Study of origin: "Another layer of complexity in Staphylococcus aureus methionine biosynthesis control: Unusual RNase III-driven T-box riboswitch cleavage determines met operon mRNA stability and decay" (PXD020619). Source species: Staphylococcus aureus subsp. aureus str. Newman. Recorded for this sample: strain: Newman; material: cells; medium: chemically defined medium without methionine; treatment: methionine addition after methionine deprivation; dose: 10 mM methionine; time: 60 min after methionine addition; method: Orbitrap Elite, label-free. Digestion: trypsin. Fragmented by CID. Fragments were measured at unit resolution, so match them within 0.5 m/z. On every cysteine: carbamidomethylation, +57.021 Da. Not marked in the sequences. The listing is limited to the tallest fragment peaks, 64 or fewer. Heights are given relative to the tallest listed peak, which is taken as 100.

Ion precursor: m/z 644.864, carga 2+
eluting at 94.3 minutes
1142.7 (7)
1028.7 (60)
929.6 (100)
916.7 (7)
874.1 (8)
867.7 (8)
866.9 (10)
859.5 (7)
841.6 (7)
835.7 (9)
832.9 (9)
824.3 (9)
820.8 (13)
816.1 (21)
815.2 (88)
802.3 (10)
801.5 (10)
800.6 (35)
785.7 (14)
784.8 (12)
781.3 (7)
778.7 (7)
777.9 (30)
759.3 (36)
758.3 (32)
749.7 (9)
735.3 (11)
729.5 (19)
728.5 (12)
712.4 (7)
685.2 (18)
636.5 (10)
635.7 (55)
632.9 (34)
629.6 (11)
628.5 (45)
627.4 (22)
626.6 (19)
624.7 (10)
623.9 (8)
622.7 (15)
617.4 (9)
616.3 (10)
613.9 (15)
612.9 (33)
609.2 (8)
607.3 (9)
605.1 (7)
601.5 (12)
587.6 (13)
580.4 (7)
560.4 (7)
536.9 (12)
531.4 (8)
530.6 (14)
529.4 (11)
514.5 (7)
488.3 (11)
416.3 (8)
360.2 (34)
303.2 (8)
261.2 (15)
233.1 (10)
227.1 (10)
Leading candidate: M(ox)LVEAQLDLLK
Reliability: 0.99
Close rivals: n/a
Modifications: oxidation on M1; Calculated monoisotopic mass: 1287.7108 Da; Bonds covered: 8 of 10; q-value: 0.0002; Species: Staphylococcus aureus; Neutral mass: 1287.713 Da; Residues whose order the peaks leave open: M1-L2
Fragment matches:
1142.7 (7) <b10>
1028.7 (60) <y9>
929.6 (100) <y8>
916.7 (7) <b8>
874.1 (8) <unassigned>
867.7 (8) <unassigned>
866.9 (10) <unassigned>
859.5 (7) <unassigned>
841.6 (7) <unassigned>
835.7 (9) <unassigned>
832.9 (9) <unassigned>
824.3 (9) <unassigned>
820.8 (13) <unassigned>
816.1 (21) <unassigned>
815.2 (88) <unassigned>
802.3 (10) <unassigned>
801.5 (10) <unassigned>
800.6 (35) <y7>
785.7 (14) <unassigned>
784.8 (12) <unassigned>
781.3 (7) <unassigned>
778.7 (7) <unassigned>
777.9 (30) <unassigned>
759.3 (36) <unassigned>
758.3 (32) <unassigned>
749.7 (9) <unassigned>
735.3 (11) <unassigned>
729.5 (19) <y6>
728.5 (12) <unassigned>
712.4 (7) <y6-NH3>
685.2 (18) <unassigned>
636.5 (10) <unassigned>
635.7 (55) <precursor-H2O^2>
632.9 (34) <unassigned>
629.6 (11) <unassigned>
628.5 (45) <unassigned>
627.4 (22) <unassigned>
626.6 (19) <unassigned>
624.7 (10) <unassigned>
623.9 (8) <unassigned>
622.7 (15) <unassigned>
617.4 (9) <unassigned>
616.3 (10) <unassigned>
613.9 (15) <unassigned>
612.9 (33) <unassigned>
609.2 (8) <unassigned>
607.3 (9) <unassigned>
605.1 (7) <unassigned>
601.5 (12) <y5>
587.6 (13) <unassigned>
580.4 (7) <unassigned>
560.4 (7) <b5>
536.9 (12) <unassigned>
531.4 (8) <unassigned>
530.6 (14) <unassigned>
529.4 (11) <unassigned>
514.5 (7) <unassigned>
488.3 (11) <y4>
416.3 (8) <unassigned>
360.2 (34) <b3>
303.2 (8) <unassigned>
261.2 (15) <b2>
233.1 (10) <a2>
227.1 (10) <unassigned>